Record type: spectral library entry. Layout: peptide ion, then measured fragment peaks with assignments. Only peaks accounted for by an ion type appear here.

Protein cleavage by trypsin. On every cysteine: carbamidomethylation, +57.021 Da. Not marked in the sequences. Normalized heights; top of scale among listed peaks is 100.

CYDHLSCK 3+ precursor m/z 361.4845
(84.081 44%) [imm(K-NH3)]
(86.096 100%) [imm(L/I)]
(101.107 8%) [imm(K)]
(110.071 29%) [imm(H)]
(129.102 47%) [y1-H2O]
(130.086 12%) [y1-NH3]
(133.043 20%) [a1]
(136.076 67%) [imm(Y)]
(147.113 38%) [y1]
(296.105 8%) [a2]
(307.144 10%) [y2]
(322.662 19%) [y5(2+)]
(371.169 8%) [y6-H2O(2+)]
(380.175 22%) [y6(2+)]
(394.176 22%) [y3]
(461.707 8%) [y7(2+)]
(507.259 19%) [y4]
Match confidence: 99%